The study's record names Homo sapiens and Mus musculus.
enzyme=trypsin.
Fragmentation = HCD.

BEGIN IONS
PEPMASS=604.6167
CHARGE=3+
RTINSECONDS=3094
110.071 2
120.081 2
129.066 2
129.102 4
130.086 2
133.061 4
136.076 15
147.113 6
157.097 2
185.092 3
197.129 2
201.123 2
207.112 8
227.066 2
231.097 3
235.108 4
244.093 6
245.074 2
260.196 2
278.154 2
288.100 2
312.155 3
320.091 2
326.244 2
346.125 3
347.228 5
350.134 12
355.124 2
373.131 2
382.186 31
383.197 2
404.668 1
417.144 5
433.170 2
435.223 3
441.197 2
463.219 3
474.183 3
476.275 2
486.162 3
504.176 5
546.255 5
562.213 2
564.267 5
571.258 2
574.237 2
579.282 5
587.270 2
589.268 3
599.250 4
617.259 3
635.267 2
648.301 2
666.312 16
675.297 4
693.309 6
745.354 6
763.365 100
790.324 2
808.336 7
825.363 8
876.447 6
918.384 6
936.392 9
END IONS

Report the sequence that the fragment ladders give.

The neutral mass of the precursor (m/z 604.6167, 3+) is 1810.828 Da.

y ladder from the C-terminus, baseline water + proton = 19.018:
y1 147.113: +128.095 = K
y2 260.196: +113.083 = L/I
y3 347.228: +87.032 = S
y4 476.275: +129.047 = E
y5 579.282: +103.007 = C
y6 666.312: +87.030 = S
y7 763.365: +97.053 = P
y8 876.447: +113.082 = L/I
MH+ minus the last y ion: 935.39 = a gap, left open

b ions read from the N-terminal end; the starting point is a proton (1.007):
b2 235.108: +234.101 = a gap that could be A + Y, or F + S, or H + P
b3 350.134: +115.026 = D
b4 463.219: +113.085 = L/I
b5 564.267: +101.048 = T
b6 693.309: +129.042 = E
b7 808.336: +115.027 = D
b8 936.392: +128.056 = Q

So far the sequence reads {234.101}DLTEDQLPSCESLK, with masses in place of the unread parts. Each L may be isoleucine.

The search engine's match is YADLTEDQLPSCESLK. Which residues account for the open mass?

234.101: YA, 234.100 by calculation
Peptide mass: 1810.829 Da (calculated).

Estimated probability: 0.99
Peak identities:
147.113: y1
260.196: y2
347.228: y3
476.275: y4
579.282: y5
666.312: y6
763.365: y7
382.186: y7(2+)
876.447: y8
235.108: b2
350.134: b3
463.219: b4
564.267: b5
693.309: b6
808.336: b7
936.392: b8
129.102: y1-H2O
130.086: y1-NH3
648.301: y6-H2O
745.354: y7-H2O
546.255: b5-H2O
675.297: b6-H2O
790.324: b7-H2O
918.384: b8-H2O
207.112: a2
435.223: a4
157.097: internal PS-CO
185.092: internal PS
201.123: internal SL
227.066: internal ED-H2O
231.097: internal TE
244.093: internal DQ
245.074: internal ED
288.100: internal PSC
320.091: internal SCE
346.125: internal TED
417.144: internal PSCE
474.183: internal TEDQ
504.176: internal PSCES
617.259: internal PSCESL
136.076: Y immonium